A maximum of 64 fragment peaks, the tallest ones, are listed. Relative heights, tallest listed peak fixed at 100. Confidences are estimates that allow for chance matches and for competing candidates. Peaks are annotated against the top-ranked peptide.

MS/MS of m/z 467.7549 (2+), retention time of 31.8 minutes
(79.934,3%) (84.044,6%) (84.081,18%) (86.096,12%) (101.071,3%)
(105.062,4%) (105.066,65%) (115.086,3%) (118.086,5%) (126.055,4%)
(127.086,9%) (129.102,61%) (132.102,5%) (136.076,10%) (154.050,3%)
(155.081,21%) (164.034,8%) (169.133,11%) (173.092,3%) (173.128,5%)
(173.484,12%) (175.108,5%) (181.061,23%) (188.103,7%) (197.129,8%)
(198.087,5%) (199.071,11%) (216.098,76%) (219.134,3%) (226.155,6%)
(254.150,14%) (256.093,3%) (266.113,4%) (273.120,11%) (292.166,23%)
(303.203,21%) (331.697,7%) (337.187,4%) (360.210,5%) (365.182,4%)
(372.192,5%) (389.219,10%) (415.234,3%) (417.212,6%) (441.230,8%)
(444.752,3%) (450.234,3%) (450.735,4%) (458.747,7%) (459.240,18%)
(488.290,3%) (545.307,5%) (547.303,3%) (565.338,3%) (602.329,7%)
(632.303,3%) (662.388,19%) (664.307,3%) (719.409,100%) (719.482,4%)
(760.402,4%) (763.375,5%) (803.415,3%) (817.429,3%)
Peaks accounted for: 118.086: y1 +V; 175.108: y2 +G; 303.203: y3 +K; 565.338: y5 +VY; 662.388: y6 +P; 331.697: y6²⁺; 719.409: y7 +G; 360.210: y7²⁺; 216.098: b2 +SQ; 273.120: b3 +G; 632.303: b6 +PVY; 760.402: b7 +K; 817.429: b8 +G; 198.087: b2-H2O; 199.071: b2-NH3; 256.093: b3-NH3; 372.192: b7-NH3²⁺; 188.103: a2; 458.747: prec-H2O²⁺; 459.240: prec-NH3²⁺; 127.086: int. GP-CO; 155.081: int. GP; 169.133: int. PV-CO; 197.129: int. PV; 254.150: int. GPV; 292.166: int. YK; 417.212: int. GPVY; 488.290: int. PVYK; 545.307: int. PVYKG; 84.044: Imm-Q-NH3; 84.081: Imm-K-NH3; 101.071: Imm-Q; 136.076: Imm-Y
Proposed peptide: SQGPVYKGV 99%
PTMs: none; Chemical formula: C42H67N11O13; Monoisotopic mass: 933.4920 Da; Mass error: +3.5 ppm; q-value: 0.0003; Species: Homo sapiens; Measured neutral mass: 933.495 Da

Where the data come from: Species sampled: Homo sapiens. The sample: run type: fraction series; strain: SK-N-MC expressing HLA-A*02:01; material: cells; health: Ewing sarcoma; treatment: interferon gamma; dose: 100 IU/mL; time: 24 h; extract: HLA class I peptides (bb7.2 immunoprecipitation); fraction: 2. Enzyme field: none; sample not digested. Instrument: Orbitrap Fusion; fragmentation: HCD.